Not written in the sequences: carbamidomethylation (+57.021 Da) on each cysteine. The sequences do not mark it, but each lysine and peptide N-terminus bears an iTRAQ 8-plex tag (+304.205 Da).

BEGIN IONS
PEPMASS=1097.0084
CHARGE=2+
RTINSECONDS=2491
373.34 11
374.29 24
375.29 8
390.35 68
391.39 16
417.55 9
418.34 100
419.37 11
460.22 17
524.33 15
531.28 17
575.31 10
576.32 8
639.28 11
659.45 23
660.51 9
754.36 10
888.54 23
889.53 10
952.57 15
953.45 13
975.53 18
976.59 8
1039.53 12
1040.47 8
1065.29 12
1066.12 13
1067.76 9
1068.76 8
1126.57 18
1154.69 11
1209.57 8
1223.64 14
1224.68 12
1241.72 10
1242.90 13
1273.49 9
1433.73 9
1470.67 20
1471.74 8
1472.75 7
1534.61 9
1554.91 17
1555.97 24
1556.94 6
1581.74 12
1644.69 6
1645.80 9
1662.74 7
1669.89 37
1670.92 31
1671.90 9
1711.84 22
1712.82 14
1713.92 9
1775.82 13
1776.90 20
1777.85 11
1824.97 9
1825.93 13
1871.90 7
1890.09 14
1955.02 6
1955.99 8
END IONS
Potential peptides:
* LLQTCFSSPTDDSM[+15.9949]DR	99%
Modified residues: oxidation on M14
Molecular formula: C83[13C]7H145N24[15N]O34S2
Calculated monoisotopic mass: 2192.0032 Da
Explained intensity: 52%
Backbone bonds with an ion: 11 of 15
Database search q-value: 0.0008
Residues the ladder does not order: P9-T10, S13-R16
Assigned peaks:
mz,ion
524.33,y4+
639.28,y5+
754.36,y6+
952.57,y8+
1039.53,y9+
1126.57,y10+
1273.49,y11+
1433.73,y12+
1534.61,y13+
1662.74,y14+
1775.82,y15+
888.54,y15++
418.34,b1+
659.45,b3+
1067.76,b6+
1154.69,b7+
1241.72,b8+
1554.91,b11+
1669.89,b12+
1644.69,y14-H2O+
1223.64,b8-H2O+
390.35,a1+
419.37,b1+ isotope
660.51,b3+ isotope
1040.47,y9+ isotope
1670.92,b12+ isotope

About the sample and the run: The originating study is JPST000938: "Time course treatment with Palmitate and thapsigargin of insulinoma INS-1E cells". Organism(s): Rattus rattus. Sample details: material: INS-1E insulinoma cells; strain: INS-1E. Cleavage enzyme: trypsin. Instrument used: LTQ Orbitrap Velos. Fragmentation used: CID. Fragment m/z values are accurate only to about 0.5.